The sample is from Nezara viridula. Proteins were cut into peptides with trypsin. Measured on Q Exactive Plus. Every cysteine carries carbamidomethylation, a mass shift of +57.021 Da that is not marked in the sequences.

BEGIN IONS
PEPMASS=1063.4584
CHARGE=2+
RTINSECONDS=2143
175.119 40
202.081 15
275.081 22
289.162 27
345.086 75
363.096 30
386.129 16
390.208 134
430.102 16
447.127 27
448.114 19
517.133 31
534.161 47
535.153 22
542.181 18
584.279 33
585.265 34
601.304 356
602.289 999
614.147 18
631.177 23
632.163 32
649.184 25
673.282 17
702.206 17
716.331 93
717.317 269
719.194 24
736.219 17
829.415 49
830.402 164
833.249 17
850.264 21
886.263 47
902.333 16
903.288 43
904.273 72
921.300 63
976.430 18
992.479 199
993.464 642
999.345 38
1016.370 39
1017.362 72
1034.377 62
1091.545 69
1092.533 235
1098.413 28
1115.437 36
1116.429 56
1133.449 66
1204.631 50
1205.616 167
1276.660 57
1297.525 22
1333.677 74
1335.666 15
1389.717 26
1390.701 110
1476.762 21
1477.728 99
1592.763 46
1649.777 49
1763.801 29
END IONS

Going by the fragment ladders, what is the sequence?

The precursor is at m/z 1063.4584, its charge is 2+, and its neutral mass is 2124.902 Da.

y series, reading in from the C-terminus, initial value water plus a proton (19.018):
y1 175.119: +156.101 = R
y2 289.162: +114.043 = N
y3 390.208: +101.046 = T
y5 602.289: +212.081 = maybe D + P; order not shown
y6 717.317: +115.028 = D
y7 830.402: +113.085 = L/I
y8 993.464: +163.062 = Y
y9 1092.533: +99.069 = V
y10 1205.616: +113.083 = L/I
y11 1276.660: +71.044 = A
y12 1333.677: +57.017 = G
y13 1390.701: +57.024 = G
y14 1477.728: +87.027 = S
y15 1592.763: +115.035 = D
y16 1649.777: +57.014 = G
Between the last y ion and the whole peptide (MH+): 476.13 = an unassigned stretch

Here is the b series, read from the N-terminus and starting from a proton (1.007):
b(n) 363.096: +362.089 = an unassigned stretch
b(n) 534.161: +171.065 = maybe G + N; order not shown
b(n) 649.184: +115.023 = D
b(n) 736.219: +87.035 = S
b(n) 850.264: +114.045 = a gap consistent with N, or G + G
b(n) 921.300: +71.036 = A
b(n) 1034.377: +113.077 = L/I
b(n) 1133.449: +99.072 = V

Given the precursor mass, the b ion at 363.096 and the y ion at 1649.777 break bonds that are 114.04 apart: N

Together the steps give [gap 362.089]NGDSGGALVYLD[gap 212.081]TNR, with each open stretch written as its mass. Leu and Ile weigh the same, so both are written L.

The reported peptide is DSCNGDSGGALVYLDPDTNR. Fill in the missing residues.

DSC(cam) accounts for the 362.089 gap (calc. 362.090).
PD accounts for the 212.081 gap (calc. 212.080).
The whole peptide comes to 2124.902 Da, against 2124.902 measured.

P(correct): 99%
Fragment matches:
- y1, 175.119
- internal SGG, 202.081
- internal CN, 275.081
- y2, 289.162
- b3-H2O, 345.086
- b3, 363.096
- y3, 390.208
- internal CNGD, 447.127
- b5-NH3, 517.133
- b5, 534.161
- y5-H2O, 584.279
- y5-NH3, 585.265
- y5, 602.289
- b6-H2O, 631.177
- b6-NH3, 632.163
- b6, 649.184
- y6, 717.317
- b7-NH3, 719.194
- b7, 736.219
- y7, 830.402
- b9, 850.264
- b10-H2O, 903.288
- b10-NH3, 904.273
- b10, 921.300
- y8-NH3, 976.430
- y8, 993.464
- b11-H2O, 1016.370
- b11-NH3, 1017.362
- b11, 1034.377
- y9, 1092.533
- b12-H2O, 1115.437
- b12-NH3, 1116.429
- b12, 1133.449
- y10, 1205.616
- y11, 1276.660
- y12, 1333.677
- y13, 1390.701
- y14, 1477.728
- y15, 1592.763
- y16, 1649.777